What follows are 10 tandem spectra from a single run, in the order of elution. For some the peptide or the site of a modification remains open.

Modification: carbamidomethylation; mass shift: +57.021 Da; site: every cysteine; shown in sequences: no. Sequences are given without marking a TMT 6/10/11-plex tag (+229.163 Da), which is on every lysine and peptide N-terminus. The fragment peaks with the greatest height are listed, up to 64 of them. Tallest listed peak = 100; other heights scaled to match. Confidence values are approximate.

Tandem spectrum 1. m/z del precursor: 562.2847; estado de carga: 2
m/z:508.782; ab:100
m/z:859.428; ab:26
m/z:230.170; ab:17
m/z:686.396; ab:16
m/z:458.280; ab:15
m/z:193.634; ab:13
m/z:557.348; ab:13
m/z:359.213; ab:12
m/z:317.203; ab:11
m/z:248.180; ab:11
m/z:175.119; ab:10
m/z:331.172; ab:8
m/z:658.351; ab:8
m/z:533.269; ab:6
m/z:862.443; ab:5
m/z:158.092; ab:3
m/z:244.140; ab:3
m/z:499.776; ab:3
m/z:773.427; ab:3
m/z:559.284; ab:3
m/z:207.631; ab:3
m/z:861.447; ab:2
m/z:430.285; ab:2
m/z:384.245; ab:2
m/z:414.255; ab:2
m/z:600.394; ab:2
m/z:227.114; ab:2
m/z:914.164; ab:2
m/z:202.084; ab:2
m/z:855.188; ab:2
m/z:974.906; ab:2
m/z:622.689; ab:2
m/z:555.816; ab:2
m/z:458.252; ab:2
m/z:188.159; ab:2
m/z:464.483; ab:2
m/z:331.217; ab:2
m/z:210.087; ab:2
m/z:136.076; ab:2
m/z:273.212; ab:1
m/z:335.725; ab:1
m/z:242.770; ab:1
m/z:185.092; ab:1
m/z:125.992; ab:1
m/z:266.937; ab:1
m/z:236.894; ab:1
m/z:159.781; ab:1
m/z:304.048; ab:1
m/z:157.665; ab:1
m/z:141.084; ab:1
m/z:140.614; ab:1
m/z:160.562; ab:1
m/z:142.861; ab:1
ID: not identified
Neutral mass: 1122.555 Da

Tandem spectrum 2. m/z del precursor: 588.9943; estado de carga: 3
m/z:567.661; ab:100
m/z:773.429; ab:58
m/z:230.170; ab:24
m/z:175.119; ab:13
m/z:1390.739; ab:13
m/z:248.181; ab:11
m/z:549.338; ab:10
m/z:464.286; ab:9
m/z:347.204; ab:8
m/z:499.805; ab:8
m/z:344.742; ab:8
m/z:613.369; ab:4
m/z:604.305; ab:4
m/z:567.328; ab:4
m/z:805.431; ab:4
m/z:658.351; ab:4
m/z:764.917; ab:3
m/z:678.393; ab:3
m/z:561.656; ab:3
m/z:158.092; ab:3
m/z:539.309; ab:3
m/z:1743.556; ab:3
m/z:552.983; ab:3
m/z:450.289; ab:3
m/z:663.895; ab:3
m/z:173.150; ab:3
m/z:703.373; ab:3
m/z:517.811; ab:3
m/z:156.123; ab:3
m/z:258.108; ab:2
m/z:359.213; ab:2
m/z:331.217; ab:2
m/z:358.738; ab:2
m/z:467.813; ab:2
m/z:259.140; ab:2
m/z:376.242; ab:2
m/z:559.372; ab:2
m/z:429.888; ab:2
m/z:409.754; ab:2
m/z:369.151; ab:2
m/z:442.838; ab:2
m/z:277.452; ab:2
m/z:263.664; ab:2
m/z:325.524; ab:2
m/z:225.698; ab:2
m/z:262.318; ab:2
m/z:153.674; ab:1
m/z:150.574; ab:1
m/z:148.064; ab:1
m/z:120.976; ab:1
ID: unassigned
Neutral mass: 1763.961 Da

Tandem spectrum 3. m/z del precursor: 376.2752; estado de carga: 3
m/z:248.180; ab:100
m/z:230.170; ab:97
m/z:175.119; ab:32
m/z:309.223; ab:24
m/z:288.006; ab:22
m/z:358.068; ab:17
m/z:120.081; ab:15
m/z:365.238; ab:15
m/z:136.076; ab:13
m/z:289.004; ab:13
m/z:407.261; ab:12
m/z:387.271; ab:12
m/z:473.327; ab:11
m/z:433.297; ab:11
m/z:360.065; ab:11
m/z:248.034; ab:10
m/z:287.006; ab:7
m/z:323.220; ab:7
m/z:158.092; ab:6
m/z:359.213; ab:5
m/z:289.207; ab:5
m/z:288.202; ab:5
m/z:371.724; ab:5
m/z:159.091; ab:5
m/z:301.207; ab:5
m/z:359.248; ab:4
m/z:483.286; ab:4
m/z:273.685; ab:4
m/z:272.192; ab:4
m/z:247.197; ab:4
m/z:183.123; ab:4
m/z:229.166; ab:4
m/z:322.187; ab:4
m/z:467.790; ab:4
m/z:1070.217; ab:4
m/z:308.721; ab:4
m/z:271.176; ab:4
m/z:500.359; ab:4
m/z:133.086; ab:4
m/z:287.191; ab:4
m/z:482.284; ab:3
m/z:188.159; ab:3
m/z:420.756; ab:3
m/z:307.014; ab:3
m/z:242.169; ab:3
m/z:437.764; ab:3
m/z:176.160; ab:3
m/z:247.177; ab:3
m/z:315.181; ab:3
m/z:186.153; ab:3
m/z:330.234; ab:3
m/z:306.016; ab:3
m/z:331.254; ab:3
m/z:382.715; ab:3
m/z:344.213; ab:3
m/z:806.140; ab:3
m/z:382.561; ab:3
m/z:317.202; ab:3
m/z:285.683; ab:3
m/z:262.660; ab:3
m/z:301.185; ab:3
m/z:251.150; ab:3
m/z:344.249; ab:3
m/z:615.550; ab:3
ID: no reliable match
Neutral mass: 1125.804 Da

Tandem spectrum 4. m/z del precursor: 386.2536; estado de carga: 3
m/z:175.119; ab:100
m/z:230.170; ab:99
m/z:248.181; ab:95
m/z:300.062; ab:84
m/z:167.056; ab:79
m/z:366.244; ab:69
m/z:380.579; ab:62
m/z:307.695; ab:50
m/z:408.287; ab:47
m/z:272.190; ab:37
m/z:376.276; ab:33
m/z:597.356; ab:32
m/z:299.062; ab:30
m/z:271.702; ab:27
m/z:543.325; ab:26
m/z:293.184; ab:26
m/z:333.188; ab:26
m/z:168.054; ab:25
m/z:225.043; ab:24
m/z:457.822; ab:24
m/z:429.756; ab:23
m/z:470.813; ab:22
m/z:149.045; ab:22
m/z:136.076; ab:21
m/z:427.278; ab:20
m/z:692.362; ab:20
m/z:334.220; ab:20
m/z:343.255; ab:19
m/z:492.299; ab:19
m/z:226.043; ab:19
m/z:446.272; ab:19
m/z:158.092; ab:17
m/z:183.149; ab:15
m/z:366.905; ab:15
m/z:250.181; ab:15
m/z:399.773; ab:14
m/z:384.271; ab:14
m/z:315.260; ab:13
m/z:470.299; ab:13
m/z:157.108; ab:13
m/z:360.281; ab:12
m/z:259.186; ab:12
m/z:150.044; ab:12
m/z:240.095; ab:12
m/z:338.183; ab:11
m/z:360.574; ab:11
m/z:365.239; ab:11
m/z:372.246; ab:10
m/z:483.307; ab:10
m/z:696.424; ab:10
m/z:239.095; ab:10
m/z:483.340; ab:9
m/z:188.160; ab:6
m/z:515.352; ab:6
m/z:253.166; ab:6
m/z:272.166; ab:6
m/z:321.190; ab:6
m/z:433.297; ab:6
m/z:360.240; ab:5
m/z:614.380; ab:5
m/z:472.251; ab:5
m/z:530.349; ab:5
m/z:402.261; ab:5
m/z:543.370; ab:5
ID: no confident match
Neutral mass: 1155.739 Da

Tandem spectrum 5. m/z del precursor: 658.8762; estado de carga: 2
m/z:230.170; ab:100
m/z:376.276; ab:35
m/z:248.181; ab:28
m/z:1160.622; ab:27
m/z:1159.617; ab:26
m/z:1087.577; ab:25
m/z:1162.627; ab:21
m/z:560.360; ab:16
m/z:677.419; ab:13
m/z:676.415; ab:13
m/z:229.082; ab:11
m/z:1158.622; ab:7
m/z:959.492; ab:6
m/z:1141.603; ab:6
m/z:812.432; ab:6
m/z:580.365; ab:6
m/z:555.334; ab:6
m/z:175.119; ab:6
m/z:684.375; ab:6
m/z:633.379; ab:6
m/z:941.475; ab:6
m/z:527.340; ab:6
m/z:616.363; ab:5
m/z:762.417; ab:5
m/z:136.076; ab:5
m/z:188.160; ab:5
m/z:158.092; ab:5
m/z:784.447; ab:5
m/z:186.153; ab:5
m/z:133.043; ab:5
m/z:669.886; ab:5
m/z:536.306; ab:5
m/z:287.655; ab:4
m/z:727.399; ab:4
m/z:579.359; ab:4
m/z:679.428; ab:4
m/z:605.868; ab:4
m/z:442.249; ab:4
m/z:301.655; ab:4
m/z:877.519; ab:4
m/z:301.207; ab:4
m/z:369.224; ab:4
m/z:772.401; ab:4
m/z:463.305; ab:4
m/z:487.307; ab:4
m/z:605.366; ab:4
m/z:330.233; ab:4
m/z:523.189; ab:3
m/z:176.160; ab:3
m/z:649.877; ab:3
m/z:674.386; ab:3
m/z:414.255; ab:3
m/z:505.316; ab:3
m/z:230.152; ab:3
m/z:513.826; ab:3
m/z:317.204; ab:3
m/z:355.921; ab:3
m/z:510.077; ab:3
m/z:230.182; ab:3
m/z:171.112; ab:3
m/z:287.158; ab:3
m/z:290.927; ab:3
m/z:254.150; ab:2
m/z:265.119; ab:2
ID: PDLEEQK
Estimated probability: 30%
Other candidates: nothing close
Neutral mass: 1315.738 Da
Fragment matches: 230.170 cleaved tag, 376.276 y(1), 414.255 a(2), 442.249 b(2), 487.307 y(2)-NH3, 527.340 a(3), 555.334 b(3), 633.379 y(3), 649.877 prec-H2O++, 684.375 b(4), 762.417 y(4), 941.475 b(6)

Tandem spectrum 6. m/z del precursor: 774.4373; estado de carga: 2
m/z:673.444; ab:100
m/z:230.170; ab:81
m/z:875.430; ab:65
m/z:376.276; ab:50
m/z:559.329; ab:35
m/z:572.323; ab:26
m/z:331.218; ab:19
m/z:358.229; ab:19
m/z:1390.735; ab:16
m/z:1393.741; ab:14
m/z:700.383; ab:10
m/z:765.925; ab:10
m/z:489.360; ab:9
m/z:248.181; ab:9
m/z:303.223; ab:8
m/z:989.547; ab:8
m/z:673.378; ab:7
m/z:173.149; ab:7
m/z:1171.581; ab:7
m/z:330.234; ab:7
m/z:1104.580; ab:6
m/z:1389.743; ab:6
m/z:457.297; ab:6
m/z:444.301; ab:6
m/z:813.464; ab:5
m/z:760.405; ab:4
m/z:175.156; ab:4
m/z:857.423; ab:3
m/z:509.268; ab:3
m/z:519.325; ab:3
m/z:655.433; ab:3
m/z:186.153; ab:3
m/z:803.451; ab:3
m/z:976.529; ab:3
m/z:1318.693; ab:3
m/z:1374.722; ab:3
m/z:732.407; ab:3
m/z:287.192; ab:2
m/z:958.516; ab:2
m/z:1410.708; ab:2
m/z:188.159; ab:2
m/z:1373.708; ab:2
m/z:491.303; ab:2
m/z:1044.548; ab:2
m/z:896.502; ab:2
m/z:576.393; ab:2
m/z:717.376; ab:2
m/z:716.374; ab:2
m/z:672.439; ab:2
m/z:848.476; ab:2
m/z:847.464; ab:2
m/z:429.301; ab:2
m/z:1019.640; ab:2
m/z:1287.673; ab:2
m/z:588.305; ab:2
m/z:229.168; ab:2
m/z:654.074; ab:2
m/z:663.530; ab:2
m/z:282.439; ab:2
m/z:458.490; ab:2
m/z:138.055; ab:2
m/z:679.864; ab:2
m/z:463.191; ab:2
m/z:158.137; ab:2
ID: not identified
Neutral mass: 1546.860 Da

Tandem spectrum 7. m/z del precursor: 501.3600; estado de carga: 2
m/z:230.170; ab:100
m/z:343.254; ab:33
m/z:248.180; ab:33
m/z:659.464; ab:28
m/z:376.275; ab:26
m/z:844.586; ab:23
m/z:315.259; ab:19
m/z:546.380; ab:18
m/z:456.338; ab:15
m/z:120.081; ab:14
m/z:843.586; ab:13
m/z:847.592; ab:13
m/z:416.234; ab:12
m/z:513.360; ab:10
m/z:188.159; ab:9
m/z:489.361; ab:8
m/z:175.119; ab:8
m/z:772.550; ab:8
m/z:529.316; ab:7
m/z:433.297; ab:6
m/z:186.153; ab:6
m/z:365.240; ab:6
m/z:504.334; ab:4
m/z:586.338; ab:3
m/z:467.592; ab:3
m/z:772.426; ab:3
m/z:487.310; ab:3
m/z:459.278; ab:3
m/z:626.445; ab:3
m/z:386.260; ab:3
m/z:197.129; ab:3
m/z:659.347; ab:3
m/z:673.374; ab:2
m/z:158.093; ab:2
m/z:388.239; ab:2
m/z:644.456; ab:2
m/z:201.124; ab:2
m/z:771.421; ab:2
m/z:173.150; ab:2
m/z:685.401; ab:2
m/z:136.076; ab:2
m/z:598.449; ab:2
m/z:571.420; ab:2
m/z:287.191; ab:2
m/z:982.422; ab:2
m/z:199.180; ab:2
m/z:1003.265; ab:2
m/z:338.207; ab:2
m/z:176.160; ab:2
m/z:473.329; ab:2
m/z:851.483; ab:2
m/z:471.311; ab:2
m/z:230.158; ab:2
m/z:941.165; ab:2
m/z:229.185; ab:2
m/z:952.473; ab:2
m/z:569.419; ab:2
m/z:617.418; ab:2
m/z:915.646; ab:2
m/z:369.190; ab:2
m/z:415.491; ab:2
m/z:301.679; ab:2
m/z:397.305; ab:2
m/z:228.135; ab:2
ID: not identified
Neutral mass: 1000.705 Da

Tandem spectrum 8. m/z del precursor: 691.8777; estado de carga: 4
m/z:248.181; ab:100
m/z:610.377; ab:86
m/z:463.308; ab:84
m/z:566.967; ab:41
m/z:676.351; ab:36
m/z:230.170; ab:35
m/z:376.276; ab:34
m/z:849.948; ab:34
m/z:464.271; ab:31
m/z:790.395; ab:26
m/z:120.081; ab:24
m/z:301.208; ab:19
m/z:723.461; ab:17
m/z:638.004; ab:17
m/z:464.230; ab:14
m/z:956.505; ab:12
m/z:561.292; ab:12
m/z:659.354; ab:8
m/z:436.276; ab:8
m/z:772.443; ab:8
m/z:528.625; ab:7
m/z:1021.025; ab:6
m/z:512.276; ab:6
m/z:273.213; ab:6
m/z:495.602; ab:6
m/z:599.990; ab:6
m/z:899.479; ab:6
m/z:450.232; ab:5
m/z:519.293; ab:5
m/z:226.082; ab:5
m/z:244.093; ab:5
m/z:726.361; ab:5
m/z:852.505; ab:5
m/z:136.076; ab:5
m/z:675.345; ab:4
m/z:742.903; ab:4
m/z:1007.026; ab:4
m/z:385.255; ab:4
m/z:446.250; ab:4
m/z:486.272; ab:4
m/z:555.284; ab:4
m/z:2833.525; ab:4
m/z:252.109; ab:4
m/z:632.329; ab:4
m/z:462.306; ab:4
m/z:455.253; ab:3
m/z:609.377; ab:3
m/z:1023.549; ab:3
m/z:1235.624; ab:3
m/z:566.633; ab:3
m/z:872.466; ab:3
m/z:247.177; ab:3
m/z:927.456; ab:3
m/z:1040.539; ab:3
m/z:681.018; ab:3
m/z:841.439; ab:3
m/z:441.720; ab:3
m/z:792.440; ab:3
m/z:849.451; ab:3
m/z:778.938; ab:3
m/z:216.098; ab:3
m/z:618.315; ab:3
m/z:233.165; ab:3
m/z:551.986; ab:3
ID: unidentified
Neutral mass: 2763.482 Da

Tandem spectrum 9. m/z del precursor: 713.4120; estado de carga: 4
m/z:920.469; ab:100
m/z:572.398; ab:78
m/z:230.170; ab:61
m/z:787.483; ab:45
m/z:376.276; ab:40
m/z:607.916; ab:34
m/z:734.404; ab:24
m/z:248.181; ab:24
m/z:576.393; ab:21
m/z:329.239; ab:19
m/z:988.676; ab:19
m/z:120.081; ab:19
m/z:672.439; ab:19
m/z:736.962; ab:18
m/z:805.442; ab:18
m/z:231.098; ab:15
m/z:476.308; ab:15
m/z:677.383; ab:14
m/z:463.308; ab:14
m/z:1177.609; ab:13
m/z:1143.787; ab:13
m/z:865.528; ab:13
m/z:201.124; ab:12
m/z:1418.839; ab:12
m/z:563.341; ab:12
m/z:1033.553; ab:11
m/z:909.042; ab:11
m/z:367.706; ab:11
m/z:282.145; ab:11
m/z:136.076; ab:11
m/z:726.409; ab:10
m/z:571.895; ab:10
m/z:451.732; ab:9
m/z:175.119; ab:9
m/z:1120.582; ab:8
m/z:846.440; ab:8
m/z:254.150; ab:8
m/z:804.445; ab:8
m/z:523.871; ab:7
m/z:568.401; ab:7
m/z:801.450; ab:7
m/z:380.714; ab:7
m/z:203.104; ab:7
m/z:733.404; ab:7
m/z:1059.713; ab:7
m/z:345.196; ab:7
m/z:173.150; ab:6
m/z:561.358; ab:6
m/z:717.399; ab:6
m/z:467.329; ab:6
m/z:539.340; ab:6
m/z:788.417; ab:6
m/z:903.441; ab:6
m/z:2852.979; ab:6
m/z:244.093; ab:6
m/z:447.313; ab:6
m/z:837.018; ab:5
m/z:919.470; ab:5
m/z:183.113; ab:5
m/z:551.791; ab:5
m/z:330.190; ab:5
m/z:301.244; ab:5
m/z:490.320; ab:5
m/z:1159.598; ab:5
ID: no reliable match
Neutral mass: 2849.619 Da

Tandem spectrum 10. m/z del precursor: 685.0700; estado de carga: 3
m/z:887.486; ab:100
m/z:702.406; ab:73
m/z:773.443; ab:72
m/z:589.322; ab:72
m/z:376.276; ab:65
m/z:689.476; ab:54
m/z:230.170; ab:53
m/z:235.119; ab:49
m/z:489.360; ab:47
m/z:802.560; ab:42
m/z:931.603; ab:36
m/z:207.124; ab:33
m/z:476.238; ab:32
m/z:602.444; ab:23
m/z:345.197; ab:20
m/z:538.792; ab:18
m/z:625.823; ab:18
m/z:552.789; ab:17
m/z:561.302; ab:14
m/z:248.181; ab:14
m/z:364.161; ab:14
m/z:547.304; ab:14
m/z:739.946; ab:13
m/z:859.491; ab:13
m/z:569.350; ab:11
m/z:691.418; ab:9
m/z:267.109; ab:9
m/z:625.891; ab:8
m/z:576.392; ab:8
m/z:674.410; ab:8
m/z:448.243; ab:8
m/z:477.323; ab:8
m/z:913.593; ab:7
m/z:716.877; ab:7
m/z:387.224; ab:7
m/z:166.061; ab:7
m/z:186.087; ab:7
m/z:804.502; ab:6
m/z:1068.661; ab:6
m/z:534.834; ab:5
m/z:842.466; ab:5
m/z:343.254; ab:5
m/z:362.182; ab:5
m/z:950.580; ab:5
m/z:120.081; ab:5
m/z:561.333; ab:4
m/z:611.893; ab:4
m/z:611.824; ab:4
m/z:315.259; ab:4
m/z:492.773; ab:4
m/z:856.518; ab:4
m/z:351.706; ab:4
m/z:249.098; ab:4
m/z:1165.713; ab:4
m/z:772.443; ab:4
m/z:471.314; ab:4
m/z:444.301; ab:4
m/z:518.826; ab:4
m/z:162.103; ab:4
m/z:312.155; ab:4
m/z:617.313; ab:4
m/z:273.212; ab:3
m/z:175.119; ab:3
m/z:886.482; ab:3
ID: no reliable match
Neutral mass: 2052.188 Da

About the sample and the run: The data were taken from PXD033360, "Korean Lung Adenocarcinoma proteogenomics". Sample source (organism): Homo sapiens. Enzyme used for proteolysis: trypsin. The spectra come from Q Exactive, and fragmentation was by HCD.